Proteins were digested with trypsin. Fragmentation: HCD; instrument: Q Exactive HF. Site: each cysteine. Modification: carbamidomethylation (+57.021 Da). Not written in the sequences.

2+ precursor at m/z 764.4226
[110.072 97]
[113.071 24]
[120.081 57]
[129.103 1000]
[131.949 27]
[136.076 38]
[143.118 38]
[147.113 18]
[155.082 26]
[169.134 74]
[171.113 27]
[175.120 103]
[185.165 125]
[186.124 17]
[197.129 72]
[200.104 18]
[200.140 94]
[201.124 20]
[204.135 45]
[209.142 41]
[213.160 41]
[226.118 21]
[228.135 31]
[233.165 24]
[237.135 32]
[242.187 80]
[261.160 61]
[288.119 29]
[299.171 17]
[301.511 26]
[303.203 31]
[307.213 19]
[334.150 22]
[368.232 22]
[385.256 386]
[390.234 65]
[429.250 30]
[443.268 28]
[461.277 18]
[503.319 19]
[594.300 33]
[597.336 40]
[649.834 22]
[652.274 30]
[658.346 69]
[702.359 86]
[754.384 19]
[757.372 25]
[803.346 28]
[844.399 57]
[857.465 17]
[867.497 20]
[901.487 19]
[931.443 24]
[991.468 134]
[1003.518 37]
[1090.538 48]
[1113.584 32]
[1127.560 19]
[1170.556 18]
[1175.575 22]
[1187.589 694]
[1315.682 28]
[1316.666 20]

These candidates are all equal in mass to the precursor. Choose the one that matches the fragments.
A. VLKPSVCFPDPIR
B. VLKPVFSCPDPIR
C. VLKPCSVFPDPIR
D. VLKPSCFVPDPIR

Answer: B, VLKPVFSCPDPIR. b and y ion matches: 10 for A, 12 for B, 9 for C and 10 for D.

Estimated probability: 99%
Matched peaks: [(175.120, "y1 +R"), (385.256, "y3 +PI"), (597.336, "y5 +PD"), (757.372, "y6 +C"), (844.399, "y7 +S"), (991.468, "y8 +F"), (1090.538, "y9 +V"), (1187.589, "y10 +P"), (594.300, "y10²⁺"), (1315.682, "y11 +K"), (658.346, "y11²⁺"), (213.160, "b2 +VL"), (368.232, "y3-NH3"), (1170.556, "y10-NH3"), (649.834, "y11-NH3²⁺"), (185.165, "a2"), (169.134, "PV-CO internal"), (197.129, "PV internal"), (242.187, "LK internal"), (120.081, "F immonium")]